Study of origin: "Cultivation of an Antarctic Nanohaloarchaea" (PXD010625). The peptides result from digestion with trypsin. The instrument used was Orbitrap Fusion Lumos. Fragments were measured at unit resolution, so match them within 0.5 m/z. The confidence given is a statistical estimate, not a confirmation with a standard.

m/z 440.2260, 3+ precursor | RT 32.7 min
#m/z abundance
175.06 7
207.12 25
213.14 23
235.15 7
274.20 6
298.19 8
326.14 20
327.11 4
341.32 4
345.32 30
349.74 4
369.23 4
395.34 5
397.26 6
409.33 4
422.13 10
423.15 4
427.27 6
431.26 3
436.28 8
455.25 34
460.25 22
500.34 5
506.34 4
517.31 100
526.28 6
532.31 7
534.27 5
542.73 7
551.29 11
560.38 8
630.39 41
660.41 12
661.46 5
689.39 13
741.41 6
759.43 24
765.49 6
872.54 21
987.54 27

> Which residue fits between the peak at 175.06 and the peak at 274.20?
Peak-to-peak difference 99.14; matches valine (V), residue mass 99.07.

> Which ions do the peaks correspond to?
175.06 [y1+ +R] | 274.20 [y2+ +V] | 460.25 [y4+ +DA] | 517.31 [y5+ +G] | 630.39 [y6+ +I] | 759.43 [y7+ +E] | 872.54 [y8+ +I] | 987.54 [y9+ +D] | 542.73 [y10++ +P] | 235.15 [b2+ +AY] | 560.38 [b5+ +PDI] | 689.39 [b6+ +E] | 500.34 [y5-NH3+] | 741.41 [y7-H2O+] | 207.12 [a2+] | 532.31 [a5+] | 345.32 [y3+ or b6++]

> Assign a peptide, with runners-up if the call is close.
AYPDIEIGDAVR
Conf.: almost certain, 99%